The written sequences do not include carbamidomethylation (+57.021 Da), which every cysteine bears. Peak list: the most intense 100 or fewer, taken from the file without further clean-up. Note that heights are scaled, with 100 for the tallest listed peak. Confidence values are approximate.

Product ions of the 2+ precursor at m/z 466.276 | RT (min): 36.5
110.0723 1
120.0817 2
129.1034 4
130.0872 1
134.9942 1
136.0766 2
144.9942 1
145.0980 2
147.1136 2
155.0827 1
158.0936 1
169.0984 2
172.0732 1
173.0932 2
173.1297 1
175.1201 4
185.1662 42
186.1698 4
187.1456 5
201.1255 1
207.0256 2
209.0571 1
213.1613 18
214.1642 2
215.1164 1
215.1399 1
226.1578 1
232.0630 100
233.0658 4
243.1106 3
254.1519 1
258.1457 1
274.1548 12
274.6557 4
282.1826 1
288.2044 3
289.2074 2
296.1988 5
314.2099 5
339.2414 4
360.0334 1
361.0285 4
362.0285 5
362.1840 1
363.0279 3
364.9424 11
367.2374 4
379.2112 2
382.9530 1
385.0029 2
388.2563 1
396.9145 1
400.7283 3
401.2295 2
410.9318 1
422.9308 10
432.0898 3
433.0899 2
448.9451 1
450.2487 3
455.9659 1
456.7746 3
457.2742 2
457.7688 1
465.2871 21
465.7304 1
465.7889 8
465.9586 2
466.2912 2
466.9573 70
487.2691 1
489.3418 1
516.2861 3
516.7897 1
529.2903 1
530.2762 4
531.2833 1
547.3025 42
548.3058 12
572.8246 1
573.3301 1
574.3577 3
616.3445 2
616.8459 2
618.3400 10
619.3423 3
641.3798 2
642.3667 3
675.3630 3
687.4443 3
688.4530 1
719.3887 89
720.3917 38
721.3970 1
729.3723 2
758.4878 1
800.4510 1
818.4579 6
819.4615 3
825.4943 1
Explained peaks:
- y1 +R, 175.1201
- y3 +FG, 379.2112
- y4 +A, 450.2487
- y5 +P, 547.3025
- y5++, 274.1548
- y6 +A, 618.3400
- y7 +T, 719.3887
- y8 +V, 818.4579
- b2 +IV, 213.1613
- b3 +T, 314.2099
- y1-NH3, 158.0936
- y2-NH3, 215.1164
- y3-NH3, 362.1840
- y5-NH3, 530.2762
- y8-H2O, 800.4510
- y8-H2O++, 400.7283
- b3-H2O, 296.1988
- b4-H2O, 367.2374
- a2, 185.1662
- int. TA-CO, 145.0980
- int. TA-H2O, 155.0827
- int. AP, 169.0984
- int. TA, 173.0932
- int. VT-CO, 173.1297
- int. VT, 201.1255
- immonium F, 120.0817
- a2 isotope, 186.1698
- b2 isotope, 214.1642
- y5++ isotope, 274.6557
- y8-H2O++ isotope, 401.2295
- y5-NH3 isotope, 531.2833
- y5 isotope, 548.3058
- y6 isotope, 619.3423
- y7 isotope, 720.3917
- y7 2nd isotope, 721.3970
- y8 isotope, 819.4615
Possible sequences:
1. IVTAPAFGR (secure, 99%)
Protein match: Zinc finger and BTB domain-containing protein 42 (ZBTB42, B2RXF5) | Protein positions: 70-78 | Taxon: Homo sapiens | Stretches of unproven order: F7-G8

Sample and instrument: Material from Homo sapiens was analysed. Fragmentation was done with HCD.